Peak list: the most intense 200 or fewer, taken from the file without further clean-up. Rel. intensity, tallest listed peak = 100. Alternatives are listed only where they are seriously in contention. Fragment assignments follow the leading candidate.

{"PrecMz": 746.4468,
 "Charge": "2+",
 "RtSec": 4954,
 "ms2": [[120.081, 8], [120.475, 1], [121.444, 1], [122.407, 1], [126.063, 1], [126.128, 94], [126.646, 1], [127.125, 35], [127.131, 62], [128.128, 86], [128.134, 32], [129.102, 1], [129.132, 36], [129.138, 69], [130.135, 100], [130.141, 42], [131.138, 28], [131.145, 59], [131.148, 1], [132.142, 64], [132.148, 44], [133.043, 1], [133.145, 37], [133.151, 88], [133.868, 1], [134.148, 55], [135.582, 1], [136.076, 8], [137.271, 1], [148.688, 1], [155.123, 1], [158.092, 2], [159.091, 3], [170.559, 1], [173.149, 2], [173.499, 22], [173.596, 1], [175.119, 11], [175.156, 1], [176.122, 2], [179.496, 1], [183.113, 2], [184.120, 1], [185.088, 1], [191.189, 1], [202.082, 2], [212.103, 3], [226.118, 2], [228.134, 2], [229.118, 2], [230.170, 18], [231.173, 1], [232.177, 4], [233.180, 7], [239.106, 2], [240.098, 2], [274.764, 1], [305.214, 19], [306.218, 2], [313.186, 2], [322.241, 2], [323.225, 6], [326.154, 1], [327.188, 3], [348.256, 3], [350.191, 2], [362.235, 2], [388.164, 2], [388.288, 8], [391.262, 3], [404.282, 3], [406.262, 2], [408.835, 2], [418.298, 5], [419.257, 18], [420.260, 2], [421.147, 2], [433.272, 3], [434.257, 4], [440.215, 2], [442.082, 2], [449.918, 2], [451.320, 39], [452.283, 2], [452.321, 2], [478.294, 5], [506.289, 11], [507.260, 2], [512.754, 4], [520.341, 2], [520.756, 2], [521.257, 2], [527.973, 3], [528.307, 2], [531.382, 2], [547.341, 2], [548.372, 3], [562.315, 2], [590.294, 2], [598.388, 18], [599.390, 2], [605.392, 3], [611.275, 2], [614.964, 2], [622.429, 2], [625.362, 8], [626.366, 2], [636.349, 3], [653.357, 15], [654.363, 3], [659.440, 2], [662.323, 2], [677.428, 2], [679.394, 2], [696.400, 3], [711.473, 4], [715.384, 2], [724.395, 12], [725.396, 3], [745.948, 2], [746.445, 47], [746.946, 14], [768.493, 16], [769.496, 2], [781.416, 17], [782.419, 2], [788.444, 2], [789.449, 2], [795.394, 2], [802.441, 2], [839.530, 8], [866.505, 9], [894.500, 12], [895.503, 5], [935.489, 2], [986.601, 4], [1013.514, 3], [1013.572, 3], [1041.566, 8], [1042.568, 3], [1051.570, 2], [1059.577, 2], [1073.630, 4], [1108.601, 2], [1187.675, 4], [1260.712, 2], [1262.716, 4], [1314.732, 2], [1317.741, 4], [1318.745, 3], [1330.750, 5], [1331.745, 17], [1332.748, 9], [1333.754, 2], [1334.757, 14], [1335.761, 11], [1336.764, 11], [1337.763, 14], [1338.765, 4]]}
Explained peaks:
451.320 y1
598.388 y2
711.473 y3
768.493 y4
839.530 y5
986.601 y6
1073.630 y7
419.257 b1
506.289 b2
653.357 b3
724.395 b4
781.416 b5
894.500 b6
1041.566 b7
391.262 a1
478.294 a2
625.362 a3
696.400 a4
866.505 a6
1013.572 a7
746.445 p++
120.081 Imm-F
305.214 intact tag
126.128 reporter ion
127.125 reporter ion
127.131 reporter ion
128.128 reporter ion
128.134 reporter ion
129.132 reporter ion
129.138 reporter ion
130.135 reporter ion
130.141 reporter ion
131.138 reporter ion
131.145 reporter ion
131.148 reporter ion
132.142 reporter ion
132.148 reporter ion
133.145 reporter ion
133.151 reporter ion
134.148 reporter ion
306.218 intact tag isotope
420.260 b1 isotope
452.321 y1 isotope
599.390 y2 isotope
626.366 a3 isotope
654.363 b3 isotope
725.396 b4 isotope
746.946 p++ isotope
769.496 y4 isotope
782.419 b5 isotope
895.503 b6 isotope
1042.568 b7 isotope
Candidates, best first: {"[TMTpro]-NSFAGLFK[TMTpro]": "99%"}
Mods: a TMTpro tag on the N-terminus and a TMTpro tag on K8; Mass error: +3.2 ppm; Share of listed intensity explained: 78%; Bonds covered: 7 of 7; Residues the ladder does not order: none

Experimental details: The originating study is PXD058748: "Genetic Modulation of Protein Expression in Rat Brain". Sample species: Rattus norvegicus. Experimental condition: material: whole brain. The proteins underwent trypsin digestion. Spectra from Orbitrap Fusion, fragmentation method HCD.